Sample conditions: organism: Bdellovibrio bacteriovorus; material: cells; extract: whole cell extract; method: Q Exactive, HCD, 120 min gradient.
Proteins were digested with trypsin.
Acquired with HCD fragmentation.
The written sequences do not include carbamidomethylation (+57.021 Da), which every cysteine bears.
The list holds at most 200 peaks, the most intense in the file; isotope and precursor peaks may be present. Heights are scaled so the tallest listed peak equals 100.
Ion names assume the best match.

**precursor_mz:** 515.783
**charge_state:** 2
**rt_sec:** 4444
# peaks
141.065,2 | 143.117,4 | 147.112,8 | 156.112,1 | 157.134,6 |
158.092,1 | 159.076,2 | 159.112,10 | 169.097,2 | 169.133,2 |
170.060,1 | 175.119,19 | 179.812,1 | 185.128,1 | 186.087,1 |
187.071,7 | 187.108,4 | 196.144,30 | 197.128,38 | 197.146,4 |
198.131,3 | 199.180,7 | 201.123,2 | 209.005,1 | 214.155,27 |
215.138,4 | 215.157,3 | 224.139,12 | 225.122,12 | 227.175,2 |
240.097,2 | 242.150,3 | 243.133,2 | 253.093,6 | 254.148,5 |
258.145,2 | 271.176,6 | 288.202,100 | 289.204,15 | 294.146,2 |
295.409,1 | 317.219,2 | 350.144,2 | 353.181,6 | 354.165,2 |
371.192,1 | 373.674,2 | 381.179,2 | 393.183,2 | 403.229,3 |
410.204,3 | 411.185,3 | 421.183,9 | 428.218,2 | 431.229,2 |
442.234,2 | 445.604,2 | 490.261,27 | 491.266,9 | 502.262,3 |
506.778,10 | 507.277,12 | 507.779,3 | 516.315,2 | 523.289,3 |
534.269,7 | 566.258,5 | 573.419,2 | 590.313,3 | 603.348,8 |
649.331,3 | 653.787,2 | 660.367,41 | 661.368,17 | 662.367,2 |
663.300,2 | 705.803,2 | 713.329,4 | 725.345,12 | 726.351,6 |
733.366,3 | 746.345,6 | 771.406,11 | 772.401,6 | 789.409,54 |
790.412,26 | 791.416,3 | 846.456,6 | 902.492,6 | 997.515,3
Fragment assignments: 158.092 (y1-NH3) | 159.076 (internal EG-CO) | 175.119 (y1) | 187.071 (internal EG) | 201.123 (internal IS) | 214.155 (a2) | 215.138 (internal IE-CO) | 215.157 (a2 iso1) | 224.139 (b2-H2O) | 225.122 (b2-NH3) | 242.150 (b2) | 243.133 (internal IE) | 258.145 (internal GIS) | 271.176 (y2-NH3) | 288.202 (y2) | 289.204 (y2 iso1) | 353.181 (b3-H2O) | 354.165 (b3-NH3) | 371.192 (b3) | 403.229 (y3) | 410.204 (b4-H2O) | 411.185 (b4-NH3) | 428.218 (b4) | 490.261 (y4) | 491.266 (y4 iso1) | 506.778 (prec-H2O++) | 507.277 (prec-H2O++ iso1) | 507.779 (prec-H2O++ iso2) | 523.289 (b5-H2O) | 603.348 (y5) | 660.367 (y6) | 661.368 (y6 iso1) | 662.367 (y6 iso2) | 725.345 (b7-H2O) | 726.351 (b7-H2O iso1) | 789.409 (y7) | 790.412 (y7 iso1) | 791.416 (y7 iso2) | 902.492 (y8)
Likeliest peptide: QIEGISDIR
Confidence in the match: 0.90
Alternatives: n/a
Calculated monoisotopic mass: 1029.5455 Da
Explained intensity: 67%
Bond coverage: 8 of 8
Precursor neutral mass: 1029.551 Da
Order not fixed by the main ion series: none